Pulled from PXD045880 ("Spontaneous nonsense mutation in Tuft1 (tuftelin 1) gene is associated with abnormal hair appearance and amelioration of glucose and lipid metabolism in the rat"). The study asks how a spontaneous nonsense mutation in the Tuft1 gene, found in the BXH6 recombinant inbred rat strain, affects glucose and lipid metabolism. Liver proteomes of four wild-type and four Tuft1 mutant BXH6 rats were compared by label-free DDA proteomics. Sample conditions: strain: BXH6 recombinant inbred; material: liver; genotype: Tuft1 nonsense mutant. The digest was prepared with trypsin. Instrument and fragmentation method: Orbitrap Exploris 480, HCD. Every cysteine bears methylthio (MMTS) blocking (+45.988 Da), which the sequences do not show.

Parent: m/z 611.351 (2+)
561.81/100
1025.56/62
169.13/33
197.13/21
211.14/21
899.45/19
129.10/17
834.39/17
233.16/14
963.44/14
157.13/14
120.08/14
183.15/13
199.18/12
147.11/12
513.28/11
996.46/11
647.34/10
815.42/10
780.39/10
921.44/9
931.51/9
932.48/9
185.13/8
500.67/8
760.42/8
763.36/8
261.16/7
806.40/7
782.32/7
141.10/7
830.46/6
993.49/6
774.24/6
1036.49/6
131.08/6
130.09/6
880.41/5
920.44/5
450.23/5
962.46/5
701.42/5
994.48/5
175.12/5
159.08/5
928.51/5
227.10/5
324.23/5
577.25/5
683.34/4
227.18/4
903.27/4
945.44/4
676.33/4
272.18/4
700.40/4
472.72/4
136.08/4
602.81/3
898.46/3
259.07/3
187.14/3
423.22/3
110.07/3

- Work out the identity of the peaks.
  y1 +K 147.11 | y7 700.40 | y8 +D 815.42 | y9 +I 928.51 | y10 +P 1025.56 | y10^2+ 513.28 | y11^2+ +P 561.81 | b2 +VP 197.13 | y1-H2O 129.10 | y1-NH3 130.09 | a2 169.13 | int. PPID 423.22

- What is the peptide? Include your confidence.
  1) VPPIDTAANPVK (confidence 0.99)
Probable second peptide in the scan: LFEASVETGDR, charge 2, m/z 612.30; its peaks: y1 175.12 | b2 261.16 | y5 577.25 | b6 647.34 | y7 763.36 | y8 834.39 | y9 963.44